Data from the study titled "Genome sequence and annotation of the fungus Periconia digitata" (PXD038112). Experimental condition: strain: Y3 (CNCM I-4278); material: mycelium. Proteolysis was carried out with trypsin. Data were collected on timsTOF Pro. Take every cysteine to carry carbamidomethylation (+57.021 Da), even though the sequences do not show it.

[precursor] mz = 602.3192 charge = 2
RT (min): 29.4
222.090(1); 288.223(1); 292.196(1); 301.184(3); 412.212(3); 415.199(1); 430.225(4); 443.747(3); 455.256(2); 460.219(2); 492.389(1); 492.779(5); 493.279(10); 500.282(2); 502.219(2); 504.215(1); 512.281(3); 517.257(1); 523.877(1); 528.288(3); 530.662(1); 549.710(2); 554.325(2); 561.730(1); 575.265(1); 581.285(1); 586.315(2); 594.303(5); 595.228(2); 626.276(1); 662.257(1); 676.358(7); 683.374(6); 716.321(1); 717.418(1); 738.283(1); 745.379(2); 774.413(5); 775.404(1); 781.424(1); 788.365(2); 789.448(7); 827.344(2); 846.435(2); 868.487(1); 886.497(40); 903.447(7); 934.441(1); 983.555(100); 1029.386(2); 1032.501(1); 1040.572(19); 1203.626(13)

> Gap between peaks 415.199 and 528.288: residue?
The spacing of 113.089 matches leucine or isoleucine (L/I), whose residue mass is 113.084.

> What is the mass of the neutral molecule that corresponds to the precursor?
The expression (m/z − 1.00728) × 2 evaluates to 1202.624 Da.

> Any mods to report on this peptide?
No, there is none to report.

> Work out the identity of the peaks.
301.184 [y3] | 430.225 [y4] | 676.358 [y6] | 789.448 [y7] | 886.497 [y8] | 443.747 [y8++] | 983.555 [y9] | 1040.572 [y10] | 415.199 [b4] | 528.288 [b5] | 774.413 [b7] | 903.447 [b8] | 412.212 [y4-H2O] | 512.281 [y5-NH3] | 868.487 [y8-H2O] | 500.282 [a5] | 1203.626 [p] | 586.315 [internal PIFVE] | 683.374 [internal PPIFVE]

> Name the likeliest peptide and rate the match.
{"YGPPIFVEPGK": "almost certain, 99%"}

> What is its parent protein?
37S ribosomal protein Rsm22 (PDIGIT_LOCUS10062, A0A9W4ULA2), residues 124 to 134.

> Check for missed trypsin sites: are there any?
The peptide contains none.